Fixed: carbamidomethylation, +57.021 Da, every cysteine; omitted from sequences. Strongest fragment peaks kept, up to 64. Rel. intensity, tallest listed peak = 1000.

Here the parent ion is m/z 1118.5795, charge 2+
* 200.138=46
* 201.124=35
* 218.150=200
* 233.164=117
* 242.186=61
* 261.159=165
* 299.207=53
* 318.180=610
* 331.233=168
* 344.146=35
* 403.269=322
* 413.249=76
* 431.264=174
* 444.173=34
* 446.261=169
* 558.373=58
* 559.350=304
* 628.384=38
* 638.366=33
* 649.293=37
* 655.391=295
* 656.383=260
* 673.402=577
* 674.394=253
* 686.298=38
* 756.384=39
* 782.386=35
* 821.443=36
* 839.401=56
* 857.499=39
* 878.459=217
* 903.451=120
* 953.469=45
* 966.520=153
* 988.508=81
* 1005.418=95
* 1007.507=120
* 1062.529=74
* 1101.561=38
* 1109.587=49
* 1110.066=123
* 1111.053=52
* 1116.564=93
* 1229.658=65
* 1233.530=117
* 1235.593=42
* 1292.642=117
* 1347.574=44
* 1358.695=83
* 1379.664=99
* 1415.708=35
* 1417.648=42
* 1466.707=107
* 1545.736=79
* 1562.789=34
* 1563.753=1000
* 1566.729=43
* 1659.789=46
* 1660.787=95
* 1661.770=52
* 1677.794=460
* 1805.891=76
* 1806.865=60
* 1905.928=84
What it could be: {"LFGLKNPSSGDIEGFDIDIAK": "99%"}
Precursor error: +1.0 ppm
Explained intensity: 85%
Measured neutral mass: 2235.144 Da
Residues the ladder does not order: L1-F2, A20-K21
Peak assignments: 218.150 -> y2 +AK, 331.233 -> y3 +I, 446.261 -> y4 +D, 821.443 -> y7 +FDI, 878.459 -> y8 +G, 1007.507 -> y9 +E, 1235.593 -> y11 +DI, 1292.642 -> y12 +G, 1379.664 -> y13 +S, 1466.707 -> y14 +S, 1563.753 -> y15 +P, 782.386 -> y15^2, 1805.891 -> y17 +KN, 903.451 -> y17^2, 988.508 -> y19^2 +GL, 261.159 -> b2 +LF, 318.180 -> b3 +G, 431.264 -> b4 +L, 559.350 -> b5 +K, 673.402 -> b6 +N, 857.499 -> b8 +PS, 1116.564 -> b11 +SGD, 1229.658 -> b12 +I, 1358.695 -> b13 +E, 1415.708 -> b14 +G, 1562.789 -> b15 +F, 1677.794 -> b16 +D, 839.401 -> b16^2, 1905.928 -> b18 +ID, 953.469 -> b18^2, 200.138 -> y2-H2O, 201.124 -> y2-NH3, 413.249 -> b4-H2O, 655.391 -> b6-H2O, 656.383 -> b6-NH3, 1545.736 -> b15-NH3, 1659.789 -> b16-H2O, 1660.787 -> b16-NH3, 233.164 -> a2, 403.269 -> a4, 1109.587 -> parent-H2O^2, 1110.066 -> parent-NH3^2, 242.186 -> int. LK, 299.207 -> int. GLK, 344.146 -> int. DID, 444.173 -> int. PSSGD

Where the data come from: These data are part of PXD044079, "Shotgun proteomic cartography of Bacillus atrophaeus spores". Taxonomy: Bacillus atrophaeus ATCC 9372. Conditions of this sample: strain: ATCC 9372; material: spores; extract: SDS-PAGE single band, trypsin digest. Digestion was done with trypsin. Mass spectrometer: Q Exactive HF.